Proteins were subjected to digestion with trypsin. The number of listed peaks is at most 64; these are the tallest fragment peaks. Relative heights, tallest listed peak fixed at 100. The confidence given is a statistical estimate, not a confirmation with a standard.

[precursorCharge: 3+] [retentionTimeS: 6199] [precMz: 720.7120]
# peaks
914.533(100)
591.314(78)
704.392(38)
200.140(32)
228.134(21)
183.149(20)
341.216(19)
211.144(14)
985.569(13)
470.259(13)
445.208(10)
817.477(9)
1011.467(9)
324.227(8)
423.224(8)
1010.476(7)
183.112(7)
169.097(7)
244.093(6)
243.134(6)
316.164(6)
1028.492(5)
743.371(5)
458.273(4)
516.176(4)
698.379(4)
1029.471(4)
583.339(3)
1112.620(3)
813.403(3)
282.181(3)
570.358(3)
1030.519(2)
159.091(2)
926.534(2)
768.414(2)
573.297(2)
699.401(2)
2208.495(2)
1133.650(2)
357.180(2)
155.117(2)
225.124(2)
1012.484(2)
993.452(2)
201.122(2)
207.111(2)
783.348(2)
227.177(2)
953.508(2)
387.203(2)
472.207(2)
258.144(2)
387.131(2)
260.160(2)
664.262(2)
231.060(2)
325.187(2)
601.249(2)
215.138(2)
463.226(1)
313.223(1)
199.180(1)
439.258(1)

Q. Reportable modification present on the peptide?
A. The answer is no.

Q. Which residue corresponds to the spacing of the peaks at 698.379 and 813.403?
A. The peaks are 115.024 apart, matching aspartate (D) with residue mass 115.027.

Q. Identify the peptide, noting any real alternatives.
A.
- NLIELDDQSFAPILPAFEK, 99%

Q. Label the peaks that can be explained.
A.
169.097,int(AP)
183.149,int(PI-CO)
199.180,int(LI-CO)
200.140,a2+
211.144,int(PI)
215.138,int(IE-CO)
225.124,int(IE-H2O)
227.177,int(LI)
228.134,b2+
231.060,int(DD)
243.134,int(IE)
244.093,int(DQ)
258.144,y2-H2O+
282.181,int(API)
313.223,a3+
316.164,int(FAP)
324.227,int(PIL)
341.216,b3+
423.224,y3+
445.208,int(PAFE)
470.259,b4+
472.207,int(LDDQ)
573.297,y5-H2O+
583.339,b5+
591.314,y5+
698.379,b6+
704.392,y6+
813.403,b7+
817.477,y7+
914.533,y8+
985.569,y9+
1010.476,b9-H2O+
1011.467,b9-NH3+
1028.492,b9+